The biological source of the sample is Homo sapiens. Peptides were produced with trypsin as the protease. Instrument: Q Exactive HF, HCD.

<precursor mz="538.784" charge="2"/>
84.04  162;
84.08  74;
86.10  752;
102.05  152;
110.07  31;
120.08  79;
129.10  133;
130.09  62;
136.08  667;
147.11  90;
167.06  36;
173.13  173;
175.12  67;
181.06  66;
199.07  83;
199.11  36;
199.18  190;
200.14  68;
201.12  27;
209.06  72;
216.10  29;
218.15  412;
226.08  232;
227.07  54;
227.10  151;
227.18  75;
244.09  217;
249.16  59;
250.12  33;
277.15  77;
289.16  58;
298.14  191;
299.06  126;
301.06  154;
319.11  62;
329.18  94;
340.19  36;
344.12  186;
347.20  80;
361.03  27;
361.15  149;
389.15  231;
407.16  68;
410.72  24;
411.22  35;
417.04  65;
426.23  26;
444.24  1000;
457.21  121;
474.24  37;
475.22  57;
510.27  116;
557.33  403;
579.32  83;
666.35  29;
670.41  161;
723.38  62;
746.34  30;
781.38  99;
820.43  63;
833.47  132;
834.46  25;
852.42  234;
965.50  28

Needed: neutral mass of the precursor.
Neutral mass = 2 × (m/z − 1.00728) = 1075.553 Da.

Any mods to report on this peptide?
No modification to report.

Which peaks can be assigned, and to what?
y1 +K = 147.11; y2 +A = 218.15; y4 +PE = 444.24; y5 +L = 557.33; y6 +L = 670.41; y7 +Y = 833.47; b2 +EN = 244.09; b3 +Y = 407.16; y1-H2O = 129.10; y1-NH3 = 130.09; y2-H2O = 200.14; y2-NH3 = 201.12; y3-H2O = 329.18; y4-H2O = 426.23; b2-H2O = 226.08; b2-NH3 = 227.07; b3-H2O = 389.15; a1 = 102.05; a2 = 216.10; int PE-CO = 199.11; int LL-CO = 199.18; int PE = 227.10; int LL = 227.18; int YL-CO = 249.16; int YL = 277.15; int PEA = 298.14; int LPE = 340.19; int LPEA = 411.22; imm. E-H2O = 84.04; imm. K-NH3 = 84.08; imm. L/I = 86.10; imm. Y = 136.08

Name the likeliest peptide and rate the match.
1) ENYLLPEAK (99%)

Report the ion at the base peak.
The annotation at m/z 444.24 is y4, which stands for the last 4 residues (PEAK), charge 1+.

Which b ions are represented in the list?
b2 and b3.